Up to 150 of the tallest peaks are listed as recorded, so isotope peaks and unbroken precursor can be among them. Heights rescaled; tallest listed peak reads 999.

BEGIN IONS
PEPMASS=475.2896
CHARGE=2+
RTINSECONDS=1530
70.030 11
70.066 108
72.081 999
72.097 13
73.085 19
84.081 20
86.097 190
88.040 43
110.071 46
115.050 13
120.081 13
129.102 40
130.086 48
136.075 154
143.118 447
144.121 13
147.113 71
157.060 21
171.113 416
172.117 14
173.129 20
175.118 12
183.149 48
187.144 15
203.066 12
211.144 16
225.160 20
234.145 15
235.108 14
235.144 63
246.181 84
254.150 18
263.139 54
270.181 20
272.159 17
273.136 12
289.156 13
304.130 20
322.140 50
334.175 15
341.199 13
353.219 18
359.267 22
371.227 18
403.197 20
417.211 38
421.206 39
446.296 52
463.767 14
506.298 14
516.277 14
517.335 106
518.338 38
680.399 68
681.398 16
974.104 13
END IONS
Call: VAVYASIVK [99%]
Elemental formula: C45H76N10O12
Theoretical neutral mass: 948.5644 Da
Bonds covered: 7 of 8
Residues the ladder does not order: V1-A2
Fragment annotation:
imm V 72.08
imm V M+1 73.09
imm K-NH3 84.08
imm L/I 86.10
y1-H2O 129.10
y1-NH3 130.09
imm Y 136.08
a2 143.12
a2 M+1 144.12
y1 147.11
b2 171.11
b2 M+1 172.12
internal YA 235.11
internal VY-CO 235.14
y2 246.18
internal ASI-H2O 254.15
internal VY 263.14
b3 270.18
internal ASI 272.16
internal YAS-H2O 304.13
internal YAS 322.14
internal AVY 334.18
y3 359.27
internal ASIV 371.23
internal VYAS 421.21
y4 446.30
y5 517.34
y5 M+1 518.34
y6 680.40
y6 M+1 681.40

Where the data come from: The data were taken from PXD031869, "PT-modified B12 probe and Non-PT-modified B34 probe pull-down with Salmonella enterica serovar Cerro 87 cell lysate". The sample is from Salmonella enterica subsp. enterica serovar Cerro. The sample: strain: Cerro 87; material: cell lysate pull-down; medium: LB; treatment: PT-modified DNA probe B12 pull-down. Digestion of the proteins employed trypsin. Spectrometer: Q Exactive.